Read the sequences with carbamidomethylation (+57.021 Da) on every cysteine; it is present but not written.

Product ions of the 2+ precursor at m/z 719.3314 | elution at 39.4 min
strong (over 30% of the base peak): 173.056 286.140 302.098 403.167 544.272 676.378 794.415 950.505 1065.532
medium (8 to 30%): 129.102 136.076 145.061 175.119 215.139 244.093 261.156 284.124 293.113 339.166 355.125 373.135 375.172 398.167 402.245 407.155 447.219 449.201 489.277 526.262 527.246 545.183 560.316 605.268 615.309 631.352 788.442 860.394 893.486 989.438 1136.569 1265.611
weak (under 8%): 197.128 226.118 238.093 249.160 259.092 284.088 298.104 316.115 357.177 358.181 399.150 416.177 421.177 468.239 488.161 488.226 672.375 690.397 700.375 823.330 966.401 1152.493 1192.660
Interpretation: [+43.0058]-EEADGVYAASGGLR 0.99
Modified residues: carbamylation on the N-terminus | Calculated mass: 1436.6532 Da | Share of listed intensity explained: 51% | Source protein: Tyrosine-protein kinase Fes/Fps (FES, P07332) | Location: 707-720
Fragment matches: [(136.076, "immonium Y"), (145.061, "a1"), (173.056, "b1"), (175.119, "y1"), (244.093, "int. ADG"), (284.088, "b2-H2O"), (298.104, "int. EAD-H2O"), (302.098, "b2"), (316.115, "int. EAD"), (355.125, "b3-H2O"), (373.135, "b3"), (402.245, "y4"), (488.161, "b4"), (489.277, "y5"), (545.183, "b5"), (560.316, "y6"), (631.352, "y7"), (794.415, "y8"), (893.486, "y9"), (950.505, "y10"), (1065.532, "y11"), (1136.569, "y12"), (1265.611, "y13")]

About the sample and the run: Derived from Homo sapiens. Conditions of this sample: clinical group: histologically normal; time: adult; material: monocytes; extract: basic reversed-phase peptide fractionation; method: basic reversed-phase fractionation, LTQ Orbitrap Elite; fraction: 14. Protease for the digest: trypsin. Ion dissociation was performed by HCD.